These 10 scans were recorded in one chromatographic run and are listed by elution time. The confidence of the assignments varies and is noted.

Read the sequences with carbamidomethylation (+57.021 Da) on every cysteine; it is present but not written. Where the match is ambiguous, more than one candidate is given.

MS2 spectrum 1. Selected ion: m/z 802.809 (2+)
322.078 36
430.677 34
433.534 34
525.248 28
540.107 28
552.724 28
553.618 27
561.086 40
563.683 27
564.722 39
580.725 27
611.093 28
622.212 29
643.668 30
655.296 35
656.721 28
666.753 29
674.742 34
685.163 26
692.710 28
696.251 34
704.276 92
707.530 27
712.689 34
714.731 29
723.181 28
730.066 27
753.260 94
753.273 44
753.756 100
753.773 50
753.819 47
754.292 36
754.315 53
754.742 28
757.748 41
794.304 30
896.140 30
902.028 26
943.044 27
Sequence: DS[Phospho]DRNSSEEGTAEK (prob. 25%) / DSDRNS[Phospho]SEEGTAEK (prob. 20%) / DSDRNSS[Phospho]EEGTAEK (prob. 15%)
Explained peaks under the best match: 580.725 [b11-H3PO4++], 656.721 [b12-NH3++], 753.819 [parent-H3PO4++], 794.304 [parent-NH3++], 754.315 [parent-H3PO4++ iso1]

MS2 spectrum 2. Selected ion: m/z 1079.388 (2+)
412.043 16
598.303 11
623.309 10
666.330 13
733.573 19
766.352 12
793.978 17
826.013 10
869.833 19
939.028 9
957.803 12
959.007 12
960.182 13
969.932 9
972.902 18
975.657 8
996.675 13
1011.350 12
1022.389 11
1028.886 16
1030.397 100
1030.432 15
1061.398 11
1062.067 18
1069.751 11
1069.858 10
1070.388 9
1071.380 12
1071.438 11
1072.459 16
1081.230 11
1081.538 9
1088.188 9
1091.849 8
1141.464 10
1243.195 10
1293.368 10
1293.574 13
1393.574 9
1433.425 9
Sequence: HIVSNDSS[Phospho]DSDDES[Phospho]HEPK (prob. 15%) / HIVSNDSSDS[Phospho]DDES[Phospho]HEPK (prob. 10%) / HIVSNDS[Phospho]SDSDDES[Phospho]HEPK (prob. 10%) / HIVSNDSS[Phospho]DS[Phospho]DDESHEPK (prob. 10%)
Explained peaks under the best match: 666.330 [b6+], 957.803 [b16++], 1030.397 [parent-H3PO4++], 1070.388 [parent-H2O++]

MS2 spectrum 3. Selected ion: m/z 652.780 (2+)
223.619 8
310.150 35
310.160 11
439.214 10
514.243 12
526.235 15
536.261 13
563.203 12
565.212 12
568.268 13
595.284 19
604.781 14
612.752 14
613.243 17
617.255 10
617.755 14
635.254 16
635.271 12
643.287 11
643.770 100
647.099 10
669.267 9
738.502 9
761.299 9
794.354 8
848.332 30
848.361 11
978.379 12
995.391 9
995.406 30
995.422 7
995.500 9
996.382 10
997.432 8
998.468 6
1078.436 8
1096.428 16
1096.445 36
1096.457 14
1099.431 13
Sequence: AHTFSAQS[Phospho]GYR (prob. 60%) / AHTFSAQSGY[Phospho]R (prob. 30%) / AHTFS[Phospho]AQSGYR (prob. 5%)
Explained peaks under the best match: 761.299 [y6+], 848.332 [y7+ +S], 995.391 [y8+ +F], 1096.445 [y9+ +T], 617.255 [y10++ +H], 310.150 [b3+ +AHT], 978.379 [y8-NH3+], 998.468 [y9-H3PO4+], 1078.436 [y9-H2O+], 568.268 [y10-H3PO4++], 439.214 [b4-H2O+], 526.235 [b5-H2O+], 643.770 [parent-H2O++], 617.755 [y10++ iso1]

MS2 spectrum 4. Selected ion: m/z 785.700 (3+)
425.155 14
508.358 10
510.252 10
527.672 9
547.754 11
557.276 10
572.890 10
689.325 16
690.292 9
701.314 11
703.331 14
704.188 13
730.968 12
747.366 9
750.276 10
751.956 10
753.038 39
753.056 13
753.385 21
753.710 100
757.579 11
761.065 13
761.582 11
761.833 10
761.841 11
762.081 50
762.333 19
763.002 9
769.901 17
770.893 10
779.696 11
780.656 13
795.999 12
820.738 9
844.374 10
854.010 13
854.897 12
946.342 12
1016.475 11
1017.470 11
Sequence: TRS[Phospho]PKS[Phospho]PTPVKPTEPCTPSK (prob. 60%) / T[Phospho]RSPKS[Phospho]PTPVKPTEPCTPSK (prob. 15%) / T[Phospho]RS[Phospho]PKSPTPVKPTEPCTPSK (prob. 10%)
Explained peaks under the best match: 689.325 [y6+], 1016.475 [y9+ +PTE], 769.901 [y14++], 425.155 [b3+ +TRS[Phospho]], 557.276 [b10-H3PO4++], 753.038 [parent-H3PO4+++], 779.696 [parent-H2O+++], 1017.470 [y9+ iso1]

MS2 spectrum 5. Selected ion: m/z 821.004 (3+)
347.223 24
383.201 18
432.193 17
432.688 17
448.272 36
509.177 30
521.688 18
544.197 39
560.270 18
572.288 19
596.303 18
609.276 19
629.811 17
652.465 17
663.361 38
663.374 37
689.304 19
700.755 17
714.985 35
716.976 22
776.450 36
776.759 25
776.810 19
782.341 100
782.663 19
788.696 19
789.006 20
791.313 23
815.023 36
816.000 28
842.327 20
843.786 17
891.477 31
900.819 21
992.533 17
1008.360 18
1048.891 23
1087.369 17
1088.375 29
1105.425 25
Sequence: DSHSSEEDEASS[Phospho]QTDLSQTISK (prob. 40%) / DSHSSEEDEAS[Phospho]SQTDLSQTISK (prob. 25%) / DSHS[Phospho]SEEDEASSQTDLSQTISK (prob. 5%) / DS[Phospho]HSSEEDEASSQTDLSQTISK (prob. 5%)
Explained peaks under the best match: 347.223 [y3+ +ISK], 448.272 [y4+ +T], 663.361 [y6+ +SQ], 776.450 [y7+ +L], 891.477 [y8+ +D], 992.533 [y9+ +T], 1087.369 [b10+], 544.197 [b10++], 776.759 [b14-H2O++], 1048.891 [b19-H2O++], 1105.425 [b20-H2O++]

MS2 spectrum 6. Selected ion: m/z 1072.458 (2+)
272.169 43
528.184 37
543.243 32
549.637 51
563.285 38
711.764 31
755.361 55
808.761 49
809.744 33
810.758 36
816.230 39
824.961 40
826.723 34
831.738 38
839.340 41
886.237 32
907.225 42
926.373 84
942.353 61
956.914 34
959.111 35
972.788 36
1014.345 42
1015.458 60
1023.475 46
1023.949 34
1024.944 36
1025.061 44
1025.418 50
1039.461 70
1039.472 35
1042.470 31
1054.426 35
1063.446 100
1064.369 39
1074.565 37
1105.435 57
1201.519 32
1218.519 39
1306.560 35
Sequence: QPEDDSSQAFISTQNGS[Phospho]PR (prob. 60%)
Explained peaks: 272.169 [y2+ +PR], 839.340 [y7+], 926.373 [y8+ +S], 1039.461 [y9+ +I], 1105.435 [b10+], 1218.519 [b11+ +I], 1201.519 [b11-NH3+], 1023.475 [parent-H3PO4++], 1063.446 [parent-H2O++]

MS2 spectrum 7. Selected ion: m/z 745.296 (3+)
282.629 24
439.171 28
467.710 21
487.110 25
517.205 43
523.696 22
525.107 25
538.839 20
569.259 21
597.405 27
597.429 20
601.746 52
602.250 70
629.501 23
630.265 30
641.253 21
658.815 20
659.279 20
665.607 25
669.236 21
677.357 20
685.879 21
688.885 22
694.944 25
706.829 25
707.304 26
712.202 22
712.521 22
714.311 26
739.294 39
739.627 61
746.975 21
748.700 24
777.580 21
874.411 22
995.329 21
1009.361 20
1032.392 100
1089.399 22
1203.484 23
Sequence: HSM[Oxidation]GPGGYGDNLGGGQMYS[Phospho]PR (prob. 40%) / HSM[Oxidation]GPGGYGDNLGGGQMY[Phospho]SPR (prob. 20%)
Explained peaks under the best match: 439.171 [y3+ +S[Phospho]PR], 1032.392 [y9+], 1089.399 [b11+], 601.746 [b12++ +L], 467.710 [y9-H3PO4++], 739.294 [parent-H2O+++], 739.627 [parent-NH3+++], 602.250 [b12++ iso1]

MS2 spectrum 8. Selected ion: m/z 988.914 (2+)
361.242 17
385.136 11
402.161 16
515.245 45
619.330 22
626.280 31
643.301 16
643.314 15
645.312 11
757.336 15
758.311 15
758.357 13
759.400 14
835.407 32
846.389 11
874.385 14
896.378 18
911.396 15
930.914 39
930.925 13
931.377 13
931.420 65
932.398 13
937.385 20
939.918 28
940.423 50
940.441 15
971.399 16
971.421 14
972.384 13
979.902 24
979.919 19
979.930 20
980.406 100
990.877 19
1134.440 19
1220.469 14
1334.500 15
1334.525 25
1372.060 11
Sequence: NATDLQNSS[Phospho]MSEEELTK (prob. 75%) / NATDLQNS[Phospho]SMSEEELTK (prob. 20%) / NATDLQNSSMS[Phospho]EEELTK (prob. 5%)
Explained peaks under the best match: 361.242 [y3+ +LTK], 619.330 [y5+ +EE], 835.407 [y7+ +SE], 1220.469 [y10+ +SS[Phospho]M], 1334.525 [y11+ +N], 896.378 [y15++], 402.161 [b4+], 515.245 [b5+ +L], 643.301 [b6+ +Q], 757.336 [b7+ +N], 385.136 [b4-NH3+], 626.280 [b6-NH3+], 939.918 [parent-H3PO4++], 979.902 [parent-H2O++], 980.406 [parent-NH3++], 940.423 [parent-H3PO4++ iso1]

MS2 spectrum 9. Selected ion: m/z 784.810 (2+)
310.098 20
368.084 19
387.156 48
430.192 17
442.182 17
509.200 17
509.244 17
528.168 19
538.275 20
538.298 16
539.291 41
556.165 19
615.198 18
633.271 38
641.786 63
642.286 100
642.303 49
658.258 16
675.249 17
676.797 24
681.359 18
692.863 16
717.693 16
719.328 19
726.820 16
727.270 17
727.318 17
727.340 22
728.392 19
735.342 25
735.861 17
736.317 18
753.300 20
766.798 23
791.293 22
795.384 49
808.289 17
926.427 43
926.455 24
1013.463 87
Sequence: TSS[Phospho]EASMDAAYLDK (prob. 80%)
Explained peaks: 795.384 [y7+], 926.427 [y8+ +M], 1013.463 [y9+ +S], 556.165 [b5+], 641.786 [y12-H3PO4++], 387.156 [b4-H3PO4+], 791.293 [b8-H3PO4+], 528.168 [a5+], 368.084 [int S[Phospho]EA]

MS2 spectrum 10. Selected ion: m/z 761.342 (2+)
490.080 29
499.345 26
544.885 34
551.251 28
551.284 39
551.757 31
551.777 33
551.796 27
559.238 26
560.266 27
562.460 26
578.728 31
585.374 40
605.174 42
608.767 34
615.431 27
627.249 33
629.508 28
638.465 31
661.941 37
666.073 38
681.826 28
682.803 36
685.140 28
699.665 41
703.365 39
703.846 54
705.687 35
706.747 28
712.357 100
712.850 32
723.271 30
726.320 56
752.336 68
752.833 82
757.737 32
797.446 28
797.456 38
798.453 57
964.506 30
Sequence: ASFDHS[Phospho]PDSLPLR (prob. 90%)
Bonds covered: 4 of 12 | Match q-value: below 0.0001
Explained peaks: 585.374 [y5+], 797.456 [y7+ +PD], 551.251 [y9++ +HS[Phospho]], 608.767 [y10++ +D], 627.249 [b6-H3PO4+], 712.357 [parent-H3PO4++], 752.336 [parent-H2O++], 752.833 [parent-NH3++], 551.757 [y9++ iso1]

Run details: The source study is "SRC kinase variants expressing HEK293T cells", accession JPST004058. Organism(s): Homo sapiens. Conditions of this sample: strain: HEK293T; material: cell lysate; extract: TiO2 phosphopeptide enrichment. Protease for the digest: trypsin.